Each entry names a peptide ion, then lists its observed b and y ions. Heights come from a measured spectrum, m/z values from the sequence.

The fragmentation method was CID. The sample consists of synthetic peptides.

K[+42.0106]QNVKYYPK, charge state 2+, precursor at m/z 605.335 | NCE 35
244.166 42 y2+
299.171 18 b2+
407.229 19 y3+
413.214 10 b3+
456.253 2 y7++
483.756 8 b7++
512.283 27 b4+
520.282 5 y8++
532.282 3 b8++
570.292 19 y4+
640.378 4 b5+
698.387 24 y5+
797.456 10 y6+
803.441 21 b6+
911.499 46 y7+
966.504 100 b7+
1039.557 5 y8+
1063.557 2 b8+

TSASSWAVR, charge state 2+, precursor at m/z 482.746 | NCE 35
175.119 13 y1+
189.087 30 b2+
260.124 7 b3+
274.187 16 y2+
309.672 1 y5++
345.224 23 y3+
347.156 71 b4+
388.706 9 y7++
432.222 4 y8++
434.188 8 b5+
531.304 33 y4+
618.336 34 y5+
620.267 5 b6+
691.305 5 b7+
705.368 56 y6+
776.405 100 y7+
790.373 7 b8+
863.437 5 y8+

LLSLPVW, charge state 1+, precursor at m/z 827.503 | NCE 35
304.166 2 y2+
314.207 2 b3+
401.218 100 y3+
427.292 3 b4+
514.302 6 y4+
524.344 3 b5+
601.334 8 y5+
623.413 39 b6+
714.419 6 y6+

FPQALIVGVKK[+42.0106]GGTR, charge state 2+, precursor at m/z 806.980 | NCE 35
276.167 1 y2+
333.188 1 y3+
373.187 5 b3+
390.210 10 y4+
444.224 8 b4+
472.288 2 y9++
528.830 14 y10++
557.308 17 b5+
560.315 21 y5+
585.372 4 y11++
620.890 12 y12++
640.890 2 b12++
669.401 3 b13++
670.392 29 b6+
684.920 16 y13++
688.410 30 y6+
733.446 33 y14++
769.461 27 b7+
787.478 14 y7+
826.482 7 b8+
844.500 100 y8+
925.551 14 b9+
943.568 84 y9+
1053.646 4 b10+
1056.652 59 y10+
1169.736 23 y11+
1223.751 11 b11+
1240.774 17 y12+
1280.772 2 b12+
1337.794 2 b13+
1368.832 7 y13+
1438.842 2 b14+
1465.885 4 y14+

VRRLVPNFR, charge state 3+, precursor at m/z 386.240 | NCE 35
175.119 16 y1+
206.643 34 b3++
256.177 4 b2+
263.185 19 b4++
267.145 35 y4++
312.719 25 b5++
316.679 2 y5++
322.187 13 y2+
361.245 21 b6++
412.278 2 b3+
418.267 64 b7++
436.230 16 y3+
451.272 5 y7++
491.801 26 b8++
533.283 100 y4+
632.352 11 y5+
745.436 8 y6+
835.526 2 b7+

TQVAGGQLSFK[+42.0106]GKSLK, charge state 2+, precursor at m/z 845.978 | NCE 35
260.197 3 y2+
329.182 17 b3+
347.229 16 y3+
400.219 5 b4+
457.241 6 b5+
468.779 4 y8++
475.324 7 y4+
514.262 11 b6+
525.321 3 y9++
532.345 34 y5+
580.309 1 b11++
589.351 4 y10++
608.820 5 b12++
617.861 8 y11++
642.321 10 b7+
646.372 24 y12++
672.867 8 b13++
681.891 56 y13++
702.451 23 y6+
716.383 36 b14++
731.425 100 y14++
755.405 13 b8+
772.925 9 b15++
795.454 6 y15++
849.519 3 y7+
936.551 68 y8+
989.505 5 b10+
1049.635 48 y9+
1159.611 17 b11+
1177.694 13 y10+
1216.632 8 b12+
1234.715 40 y11+
1291.737 78 y12+
1344.727 16 b13+
1362.774 63 y13+
1431.759 15 b14+
1461.842 28 y14+
1544.843 11 b15+

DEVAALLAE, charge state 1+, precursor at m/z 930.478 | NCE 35
445.266 1 y4+
486.219 3 b5+
516.303 1 y5+
587.340 1 y6+
599.304 18 b6+
686.408 2 y7+
712.388 46 b7+
783.425 100 b8+
815.451 2 y8+

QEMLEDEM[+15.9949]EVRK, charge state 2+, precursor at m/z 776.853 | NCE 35
258.108 8 b2+
303.214 37 y2+
389.149 17 b3+
402.282 27 y3+
404.205 4 y6++
502.233 12 b4+
526.240 6 y8++
531.325 11 y4+
582.782 11 y9++
631.276 11 b5+
648.302 69 y10++
678.360 36 y5+
703.800 67 b11++
712.823 17 y11++
746.303 100 b6+
807.403 88 y6+
875.345 5 b7+
922.430 52 y7+
1022.381 3 b8+
1051.472 47 y8+
1151.423 5 b9+
1164.557 22 y9+
1250.492 10 b10+
1295.597 15 y10+
1406.593 10 b11+
1424.640 1 y11+

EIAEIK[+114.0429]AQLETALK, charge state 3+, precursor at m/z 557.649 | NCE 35
243.134 6 b2+
260.197 6 y2+
314.171 10 b3+
331.234 4 y3+
337.708 9 y6++
401.737 10 y7++
432.282 14 y4+
435.240 5 b7++
437.256 23 y8++
443.214 4 b4+
499.269 2 b8++
561.324 8 y5+
614.867 100 y10++
670.856 5 b11++
674.408 57 y6+
679.388 11 y11++
706.375 2 b12++
714.906 52 y12++
762.917 2 b13++
771.448 1 y13++
798.436 1 b6+
802.467 18 y7+
873.504 8 y8+

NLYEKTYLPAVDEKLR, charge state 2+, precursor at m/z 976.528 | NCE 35
391.198 7 b3+
416.298 3 y3+
520.240 5 b4+
545.341 14 y4+
648.335 3 b5+
660.367 6 y5+
716.912 9 y12++
749.383 10 b6+
759.436 3 y6+
781.433 5 y13++
830.473 3 y7+
862.965 14 y14++
912.446 8 b7+
919.507 2 y15++
927.526 100 y8+
1025.530 21 b8+
1040.610 41 y9+
1203.673 41 y10+
1292.688 3 b11+
1304.721 56 y11+
1407.715 6 b12+
1432.816 12 y12+
1561.858 6 y13+
1724.922 1 y14+
1777.937 1 b15+

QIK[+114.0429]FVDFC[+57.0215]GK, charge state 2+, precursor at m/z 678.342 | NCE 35
204.134 3 y2+
242.150 2 b2+
364.165 19 y3+
365.716 1 b5++
484.288 14 b3+
511.233 63 y4+
557.771 70 y8++
576.779 6 b8++
605.290 2 b9++
614.313 46 y9++
626.260 95 y5+
631.356 4 b4+
725.329 52 y6+
730.425 4 b5+
845.452 6 b6+
872.397 100 y7+
992.520 2 b7+
1114.535 15 y8+
1152.551 2 b8+
1209.572 2 b9+

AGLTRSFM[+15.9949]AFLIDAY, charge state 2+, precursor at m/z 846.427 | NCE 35
253.118 2 y2+
368.145 11 y3+
476.239 4 b9++
481.229 20 y4+
499.299 4 b5+
549.774 28 b10++
586.331 3 b6+
594.313 47 y5+
606.316 100 b11++
662.858 63 b12++
720.371 99 b13++
733.399 12 b7+
741.382 16 y6+
755.890 87 b14++
810.908 1 y14++
812.419 5 y7+
880.435 18 b8+
951.472 20 b9+
959.454 3 y8+
1098.540 66 b10+
1106.523 1 y9+
1193.555 1 y10+
1211.624 56 b11+
1324.708 52 b12+
1439.735 3 b13+

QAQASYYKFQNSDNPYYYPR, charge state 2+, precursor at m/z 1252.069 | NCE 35
435.235 11 y3+
598.298 7 y4+
649.294 2 b6+
761.362 5 y5+
812.357 3 b7+
846.394 4 y13++
858.414 36 y6+
927.926 6 y14++
940.452 2 b8+
972.457 100 y7+
1009.458 5 y15++
1052.974 8 y16++
1087.484 11 y8+
1088.492 15 y17++
1152.521 8 y18++
1174.516 14 y9+
1188.040 2 y19++
1215.579 6 b10+
1288.559 20 y10+
1329.622 2 b11+
1416.618 20 y11+
1531.681 19 b13+
1563.686 39 y12+
1645.724 4 b14+
1691.781 15 y13+
1854.845 9 y14+